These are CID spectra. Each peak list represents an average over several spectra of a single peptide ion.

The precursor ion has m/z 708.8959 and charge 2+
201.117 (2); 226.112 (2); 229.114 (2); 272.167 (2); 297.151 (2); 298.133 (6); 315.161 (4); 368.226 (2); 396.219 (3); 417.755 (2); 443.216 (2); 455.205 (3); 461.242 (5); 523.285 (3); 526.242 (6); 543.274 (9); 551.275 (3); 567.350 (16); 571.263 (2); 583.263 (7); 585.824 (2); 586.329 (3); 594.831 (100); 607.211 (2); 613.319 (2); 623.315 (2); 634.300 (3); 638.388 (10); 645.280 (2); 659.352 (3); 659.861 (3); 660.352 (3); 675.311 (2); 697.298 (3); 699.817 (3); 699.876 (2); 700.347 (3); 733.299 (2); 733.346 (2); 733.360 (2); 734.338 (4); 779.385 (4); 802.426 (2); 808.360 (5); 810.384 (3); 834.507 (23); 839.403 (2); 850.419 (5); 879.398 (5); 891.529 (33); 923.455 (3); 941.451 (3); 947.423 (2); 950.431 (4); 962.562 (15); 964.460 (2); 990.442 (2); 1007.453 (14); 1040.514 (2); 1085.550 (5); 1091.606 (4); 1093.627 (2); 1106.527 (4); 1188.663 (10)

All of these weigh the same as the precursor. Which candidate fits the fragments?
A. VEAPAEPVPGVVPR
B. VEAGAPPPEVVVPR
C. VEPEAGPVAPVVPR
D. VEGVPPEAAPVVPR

C

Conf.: 99%
Fragment annotation:
internal AGP 226.112
b2 229.114
y2 272.167
internal PEA 298.133
y8^2 417.755
b4 455.205
b5 526.242
internal PEAGPV 551.275
y5 567.350
b6 583.263
y12-H2O^2 585.824
y12-H2O^2 iso1 586.329
y12^2 594.831
y6 638.388
y13^2 659.352
y13^2 iso1 659.861
y13^2 iso2 660.352
prec-H2O^2 699.876
b8 779.385
y8 834.507
b9 850.419
y9 891.529
y10 962.562
y11 1091.606
y12 1188.663